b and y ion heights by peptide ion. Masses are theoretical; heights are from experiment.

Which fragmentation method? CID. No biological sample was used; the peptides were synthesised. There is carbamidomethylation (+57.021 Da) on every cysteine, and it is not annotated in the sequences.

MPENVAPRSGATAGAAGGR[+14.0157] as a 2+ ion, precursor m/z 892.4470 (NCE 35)
<pre>
358.143 = 30 "b_3+",
374.215 = 10 "y_4+",
401.712 = 10 "y_10++",
445.252 = 40 "y_5+",
472.186 = 40 "b_4+",
502.273 = 50 "y_6+",
555.772 = 10 "b_11++",
571.254 = 80 "b_5+",
571.805 = 90 "y_13++",
573.310 = 30 "y_7+",
606.296 = 20 "b_12++",
607.323 = 80 "y_14++",
641.814 = 30 "b_13++",
642.292 = 50 "b_6+",
656.858 = 180 "y_15++",
670.325 = 30 "b_14++",
674.358 = 50 "y_8+",
705.843 = 50 "b_15++",
713.879 = 999 "y_16++",
739.344 = 30 "b_7+",
741.362 = 80 "b_16++",
745.395 = 90 "y_9+",
769.873 = 150 "b_17++",
778.400 = 220 "y_17++",
798.383 = 70 "b_18++",
802.417 = 60 "y_10+",
826.927 = 100 "y_18++",
982.477 = 40 "b_9+",
1039.499 = 40 "b_10+",
1045.550 = 50 "y_12+",
1110.536 = 40 "b_11+",
1142.603 = 70 "y_13+",
1211.584 = 40 "b_12+",
1282.621 = 60 "b_13+",
1312.708 = 10 "y_15+",
1339.642 = 20 "b_14+",
1410.679 = 80 "b_15+",
1481.717 = 50 "b_16+",
1538.738 = 40 "b_17+",
1555.794 = 20 "y_17+",
1595.760 = 160 "b_18+"
</pre>

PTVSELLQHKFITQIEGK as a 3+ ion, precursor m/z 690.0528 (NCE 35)
<pre>
199.108 = 10 "b_2+",
204.134 = 30 "y_2+",
298.176 = 20 "b_3+",
333.177 = 20 "y_3+",
385.208 = 20 "b_4+",
446.261 = 30 "y_4+",
503.272 = 20 "b_9++",
514.251 = 30 "b_5+",
532.311 = 60 "y_9++",
567.319 = 100 "b_10++",
574.320 = 30 "y_5+",
600.840 = 70 "y_10++",
627.335 = 80 "b_6+",
640.854 = 80 "b_11++",
664.870 = 70 "y_11++",
675.367 = 150 "y_6+",
697.396 = 20 "b_12++",
721.412 = 50 "y_12++",
740.419 = 30 "b_7+",
747.919 = 30 "b_13++",
777.954 = 130 "y_13++",
788.451 = 100 "y_7+",
811.949 = 30 "b_14++",
842.475 = 120 "y_14++",
868.477 = 70 "b_8+",
885.991 = 539 "y_15++",
933.012 = 200 "b_16++",
935.520 = 999 "y_8+",
961.523 = 40 "b_17++",
986.049 = 400 "y_17++",
1005.536 = 40 "b_9+",
1063.615 = 40 "y_9+",
1133.631 = 10 "b_10+",
1200.674 = 10 "y_10+"
</pre>

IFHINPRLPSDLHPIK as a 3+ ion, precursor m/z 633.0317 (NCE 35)
<pre>
261.160 = 27 "b_2+",
357.250 = 189 "y_3+",
398.219 = 324 "b_3+",
496.295 = 27 "b_8++",
511.303 = 108 "b_4+",
588.348 = 54 "y_10++",
607.393 = 297 "y_5+",
625.346 = 216 "b_5+",
636.875 = 27 "y_11++",
645.851 = 270 "b_11++",
693.896 = 621 "y_12++",
702.393 = 54 "b_12++",
750.438 = 999 "y_13++",
770.923 = 324 "b_13++",
809.452 = 54 "y_7+",
819.449 = 999 "b_14++",
875.991 = 243 "b_15++",
892.502 = 108 "y_15++",
906.504 = 54 "y_8+"
</pre>

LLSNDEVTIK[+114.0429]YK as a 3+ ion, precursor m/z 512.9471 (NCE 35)
<pre>
227.175 = 120 "b_2+",
310.176 = 90 "y_2+",
333.203 = 60 "y_4++",
383.727 = 140 "y_5++",
428.250 = 20 "b_4+",
433.261 = 40 "y_6++",
497.782 = 30 "y_7++",
543.277 = 20 "b_5+",
552.314 = 220 "y_3+",
612.317 = 20 "y_9++",
614.333 = 10 "b_10++",
655.833 = 999 "y_10++",
665.398 = 120 "y_4+",
672.320 = 100 "b_6+",
712.375 = 100 "y_11++",
766.446 = 180 "y_5+",
771.388 = 60 "b_7+",
865.514 = 10 "y_6+",
872.436 = 30 "b_8+"
</pre>

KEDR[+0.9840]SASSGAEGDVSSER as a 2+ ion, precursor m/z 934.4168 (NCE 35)
<pre>
373.172 = 140 "b_3+",
391.194 = 20 "y_3+",
478.226 = 100 "y_4+",
577.294 = 390 "y_5+",
669.792 = 10 "y_14++",
688.326 = 20 "b_6+",
692.321 = 20 "y_6+",
749.342 = 220 "y_7+",
775.358 = 30 "b_7+",
862.390 = 20 "b_8+",
870.369 = 30 "y_17++",
878.385 = 120 "y_8+",
919.412 = 10 "b_9+",
949.422 = 60 "y_9+",
990.449 = 20 "b_10+",
1006.444 = 170 "y_10+",
1093.476 = 160 "y_11+",
1119.491 = 60 "b_11+",
1180.508 = 220 "y_12+",
1251.545 = 200 "y_13+",
1291.540 = 150 "b_13+",
1338.577 = 999 "y_14+",
1390.608 = 20 "b_14+",
1477.640 = 20 "b_15+",
1495.662 = 100 "y_15+",
1610.689 = 20 "y_16+",
1693.715 = 20 "b_17+"
</pre>